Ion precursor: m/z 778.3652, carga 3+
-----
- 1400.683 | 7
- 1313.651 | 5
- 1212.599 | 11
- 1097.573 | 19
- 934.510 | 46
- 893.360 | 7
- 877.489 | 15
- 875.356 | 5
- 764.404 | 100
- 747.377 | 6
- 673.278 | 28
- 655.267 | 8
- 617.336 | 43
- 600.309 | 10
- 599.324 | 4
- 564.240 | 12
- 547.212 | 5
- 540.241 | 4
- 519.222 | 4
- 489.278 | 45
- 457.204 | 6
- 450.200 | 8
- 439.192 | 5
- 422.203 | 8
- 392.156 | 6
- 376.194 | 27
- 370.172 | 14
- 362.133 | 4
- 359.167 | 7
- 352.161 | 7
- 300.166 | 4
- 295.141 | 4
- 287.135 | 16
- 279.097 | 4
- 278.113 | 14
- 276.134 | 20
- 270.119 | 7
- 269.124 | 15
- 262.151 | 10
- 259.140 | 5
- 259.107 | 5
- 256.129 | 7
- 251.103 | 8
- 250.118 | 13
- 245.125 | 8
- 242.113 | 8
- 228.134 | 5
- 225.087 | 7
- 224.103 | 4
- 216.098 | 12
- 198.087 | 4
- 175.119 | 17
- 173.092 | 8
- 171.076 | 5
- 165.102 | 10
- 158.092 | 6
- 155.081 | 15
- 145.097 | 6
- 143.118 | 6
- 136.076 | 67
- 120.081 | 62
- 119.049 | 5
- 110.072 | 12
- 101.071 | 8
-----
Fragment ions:
mz,ion
175.119,y1+
262.151,y2+
376.194,y3+
489.278,y4+
617.336,y5+
764.404,y6+
877.489,y7+
934.510,y8+
1097.573,y9+
1212.599,y10+
1313.651,y11+
1400.683,y12+
173.092,b2+
287.135,b3+
450.200,b4+
564.240,b5+
158.092,y1-NH3+
245.125,y2-NH3+
359.167,y3-NH3+
599.324,y5-H2O+
600.309,y5-NH3+
300.166,y5-H2O++
747.377,y6-NH3+
155.081,b2-H2O+
269.124,b3-H2O+
547.212,b5-NH3+
145.097,a2+
259.140,a3+
422.203,a4+
198.087,internal TN-H2O
216.098,internal TN
224.103,internal PGS-H2O
228.134,internal IN
242.113,internal PGS
250.118,internal NY-CO
251.103,internal DY-CO
276.134,internal FQ
278.113,internal NY
279.097,internal DY
370.172,internal PGSQ
392.156,internal NYN
457.204,internal PGSQS
101.071,immonium Q
120.081,immonium F
136.076,immonium Y
Peptide: ATNYNPGSQSTDYGIFQINSR
Confidence: confident
Competing matches: n/a
Modifications: none | Chemical formula: C100H149N29O36 | Error: +0.8 ppm | Share of listed intensity explained: 84% | Organism: Equus caballus | Observed mass: 2332.074 Da

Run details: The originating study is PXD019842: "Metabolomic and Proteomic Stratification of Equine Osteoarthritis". Sample organism: Equus caballus. Sample conditions: material: synovial fluid; extract: ProteoMiner depleted. The digesting enzyme was trypsin. Instrument for these spectra: Q Exactive.